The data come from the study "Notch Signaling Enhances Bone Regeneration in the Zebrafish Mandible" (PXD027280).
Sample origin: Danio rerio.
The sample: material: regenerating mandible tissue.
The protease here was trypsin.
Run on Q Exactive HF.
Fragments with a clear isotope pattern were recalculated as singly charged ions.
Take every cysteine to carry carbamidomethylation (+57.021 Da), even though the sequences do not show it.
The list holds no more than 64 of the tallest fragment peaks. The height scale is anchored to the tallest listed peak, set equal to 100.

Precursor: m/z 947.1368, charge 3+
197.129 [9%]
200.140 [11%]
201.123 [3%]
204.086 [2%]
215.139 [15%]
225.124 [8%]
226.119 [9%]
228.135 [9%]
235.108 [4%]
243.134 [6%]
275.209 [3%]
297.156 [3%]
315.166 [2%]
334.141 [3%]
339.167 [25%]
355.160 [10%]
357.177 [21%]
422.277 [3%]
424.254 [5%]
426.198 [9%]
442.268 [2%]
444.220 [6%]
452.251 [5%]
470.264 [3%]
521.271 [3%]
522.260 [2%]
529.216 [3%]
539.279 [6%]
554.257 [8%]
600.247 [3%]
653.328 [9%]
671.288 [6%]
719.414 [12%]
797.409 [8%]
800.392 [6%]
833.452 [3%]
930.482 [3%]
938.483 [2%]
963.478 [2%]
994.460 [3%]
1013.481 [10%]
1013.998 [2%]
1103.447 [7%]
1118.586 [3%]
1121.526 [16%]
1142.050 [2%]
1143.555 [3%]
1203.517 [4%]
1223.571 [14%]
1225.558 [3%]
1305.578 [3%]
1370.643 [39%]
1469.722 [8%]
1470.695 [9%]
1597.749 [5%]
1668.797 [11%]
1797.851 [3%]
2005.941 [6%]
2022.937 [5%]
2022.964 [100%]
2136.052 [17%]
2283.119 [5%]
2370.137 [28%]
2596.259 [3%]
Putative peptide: EINISFLPQEAQVFTCENPEAFKK
P(correct): 0.99
Other possibilities: none found
Elemental formula: C128H195N31O40S | Theoretical neutral mass: 2838.3898 Da | Error: -0.4 ppm | Bond coverage: 16 of 23 | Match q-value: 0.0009 | From protein: Syntaxin-binding protein 3 (stxbp3, Q6PD84) | Residues: 129-152 | Taxon: Danio rerio | Residues the ladder does not order: E1-I2, P8-Q9, T15-E17, P19-A21
Annotation:
275.21: y_2
422.28: y_3
719.41: y_6
833.45: y_7
1223.57: y_10
1370.64: y_11
1469.72: y_12
1597.75: y_13
1668.80: y_14
1797.85: y_15
2022.96: y_17
2136.05: y_18
2283.12: y_19
1142.05: y_19^2
2370.14: y_20
243.13: b_2
357.18: b_3
470.26: b_4
2005.94: y_17-NH3
225.12: b_2-H2O
339.17: b_3-H2O
452.25: b_4-H2O
539.28: b_5-H2O
215.14: a_2
442.27: a_4
200.14: IN-CO internal
201.12: IS internal
226.12: PQ internal
228.14: IN internal
235.11: SF internal
297.16: NIS-H2O internal
315.17: NIS internal
355.16: PQE internal
426.20: PQEA internal
554.26: PQEAQ internal
653.33: PQEAQV internal